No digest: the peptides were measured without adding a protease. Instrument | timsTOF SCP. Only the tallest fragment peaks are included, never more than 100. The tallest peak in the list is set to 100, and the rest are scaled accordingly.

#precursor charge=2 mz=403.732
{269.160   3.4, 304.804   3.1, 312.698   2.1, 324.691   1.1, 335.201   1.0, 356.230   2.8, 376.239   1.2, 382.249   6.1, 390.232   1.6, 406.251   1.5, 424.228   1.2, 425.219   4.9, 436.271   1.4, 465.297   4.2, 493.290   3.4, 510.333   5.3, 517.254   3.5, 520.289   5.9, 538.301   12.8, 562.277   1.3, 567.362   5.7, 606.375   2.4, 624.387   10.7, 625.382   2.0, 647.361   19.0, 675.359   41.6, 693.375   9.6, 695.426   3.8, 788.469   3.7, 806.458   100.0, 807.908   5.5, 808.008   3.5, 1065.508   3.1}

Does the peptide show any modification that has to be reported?
Yes. Modification entry: cyclisation to pyroglutamate on the N-terminus.

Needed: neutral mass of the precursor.
M = (m/z − 1.00728) × 2 = 805.449 Da.

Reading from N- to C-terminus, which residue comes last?
Leucine or isoleucine (L/I).

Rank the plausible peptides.
[-17.0265]-QAGGKLHI (0.99)

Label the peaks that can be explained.
269.160 [y2], 312.698 [y6 2+], 356.230 [internal GGKL], 382.249 [y3], 425.219 [b5], 436.271 [internal GKLH], 510.333 [y4], 520.289 [b6-H2O], 538.301 [b6], 567.362 [y5], 624.387 [y6], 625.382 [y6 iso1], 647.361 [a7], 675.359 [b7], 695.426 [y7], 806.458 [prec]

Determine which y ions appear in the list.
y2, y3, y4, y5, y6 and y7.

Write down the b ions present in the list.
b5, b6 and b7.